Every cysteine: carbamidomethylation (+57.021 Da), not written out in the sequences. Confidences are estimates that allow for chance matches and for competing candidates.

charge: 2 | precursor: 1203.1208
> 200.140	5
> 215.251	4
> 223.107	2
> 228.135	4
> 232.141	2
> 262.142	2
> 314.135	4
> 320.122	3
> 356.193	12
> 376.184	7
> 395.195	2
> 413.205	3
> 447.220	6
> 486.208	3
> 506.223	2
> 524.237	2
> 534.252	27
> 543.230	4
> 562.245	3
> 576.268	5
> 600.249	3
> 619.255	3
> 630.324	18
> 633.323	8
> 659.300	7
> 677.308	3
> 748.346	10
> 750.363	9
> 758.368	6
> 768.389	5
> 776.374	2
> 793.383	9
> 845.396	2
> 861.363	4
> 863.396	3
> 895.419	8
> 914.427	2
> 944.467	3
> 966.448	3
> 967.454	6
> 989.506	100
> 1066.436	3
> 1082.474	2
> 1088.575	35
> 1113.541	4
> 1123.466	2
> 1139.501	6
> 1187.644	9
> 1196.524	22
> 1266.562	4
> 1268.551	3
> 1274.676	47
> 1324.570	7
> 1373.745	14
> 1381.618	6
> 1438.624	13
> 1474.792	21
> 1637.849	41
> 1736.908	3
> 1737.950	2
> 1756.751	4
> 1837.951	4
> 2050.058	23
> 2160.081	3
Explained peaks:
a2: 200.140
b2: 228.135
y2: 232.141
internal-PDT: 314.135
b3: 356.193
internal-PDTV: 413.205
internal-PDTVY: 576.268
y6: 630.324
b7: 768.389
y7: 793.383
b8-NH3: 914.427
y9: 989.506
y10: 1088.575
y11: 1187.644
y12: 1274.676
y13: 1373.745
y14: 1474.792
y15: 1637.849
y19: 2050.058
Possible peptides:
1. NLQPDTVYTVSVVPVYPATEGR [0.99]
Monoisotopic mass: 2404.2274 Da | Mass error: -0.2 ppm | Explained intensity: 61% | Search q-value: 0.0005 | Protein match: Collagen alpha-1(XII) chain (col12a1b, A0A8M6YUY1) | Position in protein: 1998-2019 | Species: Danio rerio

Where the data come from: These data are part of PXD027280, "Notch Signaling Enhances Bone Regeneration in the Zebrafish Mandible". In terms of species, the sample is from Danio rerio. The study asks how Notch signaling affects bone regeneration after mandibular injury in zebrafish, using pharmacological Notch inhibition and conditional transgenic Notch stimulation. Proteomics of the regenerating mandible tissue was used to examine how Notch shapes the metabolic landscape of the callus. Conditions of this sample: material: regenerating mandible tissue. Protease for the digest: trypsin. Run on Q Exactive HF. The peak lists were processed by MaxQuant, which moves fragments of known charge to their 1+ m/z.